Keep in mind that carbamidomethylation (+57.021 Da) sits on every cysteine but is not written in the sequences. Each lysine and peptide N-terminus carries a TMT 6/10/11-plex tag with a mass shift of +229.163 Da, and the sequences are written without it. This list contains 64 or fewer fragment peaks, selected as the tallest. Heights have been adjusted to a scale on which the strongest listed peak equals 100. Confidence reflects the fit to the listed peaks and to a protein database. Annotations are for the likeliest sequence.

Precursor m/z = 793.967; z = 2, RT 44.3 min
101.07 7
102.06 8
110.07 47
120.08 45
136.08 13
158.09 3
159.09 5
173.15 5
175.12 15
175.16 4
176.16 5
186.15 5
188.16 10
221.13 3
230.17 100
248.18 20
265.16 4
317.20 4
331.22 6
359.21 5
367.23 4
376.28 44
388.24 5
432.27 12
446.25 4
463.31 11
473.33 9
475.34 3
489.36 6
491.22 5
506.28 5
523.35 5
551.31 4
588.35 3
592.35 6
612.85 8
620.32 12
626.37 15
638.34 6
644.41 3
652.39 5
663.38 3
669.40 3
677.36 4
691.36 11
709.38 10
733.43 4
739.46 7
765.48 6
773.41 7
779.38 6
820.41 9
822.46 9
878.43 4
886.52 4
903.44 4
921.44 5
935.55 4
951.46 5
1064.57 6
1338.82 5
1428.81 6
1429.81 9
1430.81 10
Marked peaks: imm E (102.06), imm F (120.08), imm Y (136.08), cleaved tag (230.17), b1 (331.22), y1 (376.28), b2 (388.24), y2 (523.35), b3 (551.31), b4-H2O (620.32), b4 (638.34), y3 (652.39), b5-H2O (691.36), b5 (709.38), y4 (765.48), b6 (822.46), b7 (935.55)
Candidate sequences:
1. TGYSAILEFK 99%
Mods: only the fixed ones; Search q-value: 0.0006; Protein match: Oxysterol-binding protein-related protein 8 (OSBPL8, Q9BZF1); Residues: 598-607; Taxon: Homo sapiens; Residues the ladder does not order: none

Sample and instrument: organism=Homo sapiens. Protease for the digest: trypsin. Instrument used: Q Exactive. Fragmentation used: HCD.